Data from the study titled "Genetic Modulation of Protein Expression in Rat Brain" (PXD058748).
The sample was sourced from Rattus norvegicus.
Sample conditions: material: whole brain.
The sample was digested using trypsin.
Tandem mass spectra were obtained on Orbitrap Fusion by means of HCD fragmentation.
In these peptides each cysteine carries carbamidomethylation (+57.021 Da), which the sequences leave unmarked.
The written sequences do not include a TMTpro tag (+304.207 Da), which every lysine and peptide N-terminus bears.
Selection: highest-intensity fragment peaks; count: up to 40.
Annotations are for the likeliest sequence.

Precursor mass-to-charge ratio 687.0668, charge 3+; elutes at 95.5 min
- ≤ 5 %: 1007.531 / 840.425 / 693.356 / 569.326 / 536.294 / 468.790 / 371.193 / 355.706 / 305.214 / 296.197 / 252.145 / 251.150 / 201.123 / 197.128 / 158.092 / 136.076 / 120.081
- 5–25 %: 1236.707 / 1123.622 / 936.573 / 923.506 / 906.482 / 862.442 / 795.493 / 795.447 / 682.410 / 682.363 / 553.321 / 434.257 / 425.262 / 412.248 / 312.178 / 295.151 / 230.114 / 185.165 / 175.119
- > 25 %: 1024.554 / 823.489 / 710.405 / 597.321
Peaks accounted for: 175.12: y1; 312.18: y2; 425.26: y3; 553.32: y4; 682.36: y5; 795.45: y6; 923.51: y7; 1024.55: y8; 1123.62: y9; 1236.71: y10; 434.26: b1; 597.32: b2; 710.41: b3; 823.49: b4; 936.57: b5; 158.09: y1-NH3; 295.15: y2-NH3; 536.29: y4-NH3; 906.48: y7-NH3; 1007.53: y8-NH3; 569.33: a2; 682.41: a3; 795.49: a4; 201.12: internal VT; 230.11: internal TQ; 251.15: internal LH; 371.19: internal QLE; 136.08: Imm-Y; 305.21: whole tag
Putative peptide: EYLILVTQLEQLHR (99%)
Molecular formula: C88[13C]7H156N22[15N]2O26; Calculated monoisotopic mass: 2058.1798 Da; Error: -0.6 ppm; Matched intensity: 92%; Cleavages seen: 13 of 13; Order not fixed by the main ion series: none